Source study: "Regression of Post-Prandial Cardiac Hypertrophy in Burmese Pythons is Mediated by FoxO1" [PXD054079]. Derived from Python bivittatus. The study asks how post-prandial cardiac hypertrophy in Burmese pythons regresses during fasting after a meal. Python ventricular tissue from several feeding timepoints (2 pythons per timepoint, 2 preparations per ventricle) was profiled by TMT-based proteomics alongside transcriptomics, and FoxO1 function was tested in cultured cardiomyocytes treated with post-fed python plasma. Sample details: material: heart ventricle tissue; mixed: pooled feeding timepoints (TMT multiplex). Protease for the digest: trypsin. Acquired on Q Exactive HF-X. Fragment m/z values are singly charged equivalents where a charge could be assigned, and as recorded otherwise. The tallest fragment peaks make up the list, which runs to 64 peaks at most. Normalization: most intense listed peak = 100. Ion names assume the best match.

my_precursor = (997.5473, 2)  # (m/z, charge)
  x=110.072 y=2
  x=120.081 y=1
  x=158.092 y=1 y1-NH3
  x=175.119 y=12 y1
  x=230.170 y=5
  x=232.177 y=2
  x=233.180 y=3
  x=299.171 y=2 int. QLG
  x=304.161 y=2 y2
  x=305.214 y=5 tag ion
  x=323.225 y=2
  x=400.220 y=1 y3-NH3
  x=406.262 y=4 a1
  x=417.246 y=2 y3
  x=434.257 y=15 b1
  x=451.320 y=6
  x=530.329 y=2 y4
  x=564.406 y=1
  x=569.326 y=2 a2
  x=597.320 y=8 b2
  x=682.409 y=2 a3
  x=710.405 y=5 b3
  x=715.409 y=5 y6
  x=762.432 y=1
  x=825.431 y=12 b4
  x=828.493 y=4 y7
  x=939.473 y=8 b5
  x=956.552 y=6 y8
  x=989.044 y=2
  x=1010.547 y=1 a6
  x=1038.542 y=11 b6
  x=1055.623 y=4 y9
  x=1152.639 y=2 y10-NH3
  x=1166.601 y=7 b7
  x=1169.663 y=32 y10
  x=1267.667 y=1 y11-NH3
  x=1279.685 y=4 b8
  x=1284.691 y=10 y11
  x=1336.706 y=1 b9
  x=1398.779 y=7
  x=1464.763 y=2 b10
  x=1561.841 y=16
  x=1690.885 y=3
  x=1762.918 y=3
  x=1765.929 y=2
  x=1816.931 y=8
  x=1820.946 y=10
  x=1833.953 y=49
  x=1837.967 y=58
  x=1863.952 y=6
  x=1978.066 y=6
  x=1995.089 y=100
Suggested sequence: [TMTpro]-EYLDNVQLGQILER
Certainty: firm, 99%
Modifications: a TMTpro tag on the N-terminus | Formula: C82[13C]7H145N21[15N]2O28 | Monoisotopic mass: 1993.0805 Da | Error: -0.2 ppm | Explained intensity: 37% | Backbone bonds with an ion: 13 of 13 | Measured neutral mass: 1993.080 Da